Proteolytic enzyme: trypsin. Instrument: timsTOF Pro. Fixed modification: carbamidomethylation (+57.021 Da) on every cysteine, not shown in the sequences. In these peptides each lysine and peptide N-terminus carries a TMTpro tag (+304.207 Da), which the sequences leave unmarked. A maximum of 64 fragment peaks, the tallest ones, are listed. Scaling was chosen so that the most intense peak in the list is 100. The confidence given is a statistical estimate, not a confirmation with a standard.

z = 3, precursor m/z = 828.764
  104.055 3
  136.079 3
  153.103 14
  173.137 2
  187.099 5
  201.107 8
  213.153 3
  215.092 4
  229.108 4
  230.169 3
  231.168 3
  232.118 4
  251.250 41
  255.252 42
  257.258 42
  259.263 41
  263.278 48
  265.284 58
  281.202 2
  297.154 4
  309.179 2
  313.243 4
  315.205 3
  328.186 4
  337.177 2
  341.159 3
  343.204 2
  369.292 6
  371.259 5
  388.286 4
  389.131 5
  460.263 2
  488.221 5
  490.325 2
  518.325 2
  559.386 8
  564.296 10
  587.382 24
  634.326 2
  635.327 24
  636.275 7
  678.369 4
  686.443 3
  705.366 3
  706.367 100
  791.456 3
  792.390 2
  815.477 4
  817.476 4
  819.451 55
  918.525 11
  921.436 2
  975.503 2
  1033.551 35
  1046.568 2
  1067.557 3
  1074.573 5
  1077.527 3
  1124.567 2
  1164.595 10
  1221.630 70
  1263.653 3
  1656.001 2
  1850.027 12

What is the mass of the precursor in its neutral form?
It is 2483.270 Da, since (m/z − 1.00728) × 3 gives that value.

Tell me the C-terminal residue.
Glutamate, i.e. E.

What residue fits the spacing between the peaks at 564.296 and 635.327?
Observed 71.031, residue mass 71.037, matched to alanine (A).

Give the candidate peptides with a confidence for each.
SGDAAIVDMVPGKPMCVE, 0.99

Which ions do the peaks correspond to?
104.055 -> immonium M, 328.186 -> internal IVD, 389.131 -> internal PMC, 564.296 -> b3, 587.382 -> internal PGK, 635.327 -> b4, 678.369 -> a5, 706.367 -> b5, 791.456 -> a6, 815.477 -> internal PGKPM, 819.451 -> b6, 918.525 -> b7, 975.503 -> internal PGKPMC, 1033.551 -> b8, 1067.557 -> y6, 1124.567 -> y7, 1164.595 -> b9, 1221.630 -> y8, 1263.653 -> b10, 1850.027 -> b13

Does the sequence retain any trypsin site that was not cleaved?
No missed sites.

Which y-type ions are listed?
y6, y7 and y8.